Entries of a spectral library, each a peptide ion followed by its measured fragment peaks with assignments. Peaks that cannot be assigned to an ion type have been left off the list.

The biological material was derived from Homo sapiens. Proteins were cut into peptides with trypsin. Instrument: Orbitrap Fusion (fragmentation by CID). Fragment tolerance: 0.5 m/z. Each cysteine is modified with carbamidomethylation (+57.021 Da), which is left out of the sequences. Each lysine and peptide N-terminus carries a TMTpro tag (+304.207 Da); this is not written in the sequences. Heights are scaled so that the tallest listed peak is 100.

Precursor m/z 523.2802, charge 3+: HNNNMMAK
{392.88, 54} y4++ or b4++
{442.20, 9} b1
{451.28, 35} y1
{452.40, 7} y1 isotope
{458.14, 100} b5++
{514.86, 57} b6-H2O++
{517.38, 71} precursor-H2O+++
{559.20, 20} b7++
{653.42, 36} y3
{654.38, 17} y3 isotope
Confidence in the match: 0.90

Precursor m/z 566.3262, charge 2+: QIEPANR
{433.29, 16} b1
{457.27, 100} y4
{458.14, 26} y4 isotope
{546.37, 45} b2
{557.12, 75} precursor-H2O++
{647.32, 15} a3
{675.44, 98} b3
{676.39, 41} b3 isotope
{699.39, 18} y6
{957.51, 11} b6
Confidence in the match: 0.90